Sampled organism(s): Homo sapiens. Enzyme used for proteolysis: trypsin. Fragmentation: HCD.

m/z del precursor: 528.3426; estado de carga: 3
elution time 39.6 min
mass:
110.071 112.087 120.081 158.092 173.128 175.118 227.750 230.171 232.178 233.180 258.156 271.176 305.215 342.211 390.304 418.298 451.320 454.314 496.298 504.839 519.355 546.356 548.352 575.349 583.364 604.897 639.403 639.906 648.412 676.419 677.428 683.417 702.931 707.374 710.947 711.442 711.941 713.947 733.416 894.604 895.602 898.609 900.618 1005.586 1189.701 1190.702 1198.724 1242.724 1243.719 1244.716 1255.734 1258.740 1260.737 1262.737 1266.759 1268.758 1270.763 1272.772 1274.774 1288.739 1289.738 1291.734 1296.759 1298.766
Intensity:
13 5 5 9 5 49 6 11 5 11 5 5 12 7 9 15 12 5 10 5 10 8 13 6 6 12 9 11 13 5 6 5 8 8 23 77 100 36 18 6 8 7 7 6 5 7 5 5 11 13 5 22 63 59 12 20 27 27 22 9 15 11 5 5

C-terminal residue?
The residue is arginine (R).

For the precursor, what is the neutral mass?
1582.006 Da, found by subtracting 1.00728 from the m/z and multiplying the difference by 3.

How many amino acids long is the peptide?
Length: 9 residues.

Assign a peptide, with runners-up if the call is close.
[+304.2071]-IK[+304.2071]GTSLSIR
Confidence in the match: 99%
Other possibilities: none close

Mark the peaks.
- 175.118: y1+
- 733.416: y7+
- 418.298: b1+
- 548.352: b5++
- 648.412: b7++
- 305.215: intact tag
- 604.897: b6++
- 639.906: b7-NH3++
- 639.403: b7-H2O++
- 158.092: y1-NH3+
- 390.304: a1+
- 583.364: y8++
- 575.349: y5+
- 454.314: b3++
- 504.839: b4++
- 271.176: y2-NH3+
- 112.087: immonium R-NH3

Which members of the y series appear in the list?
y1, y5, y7 and y8.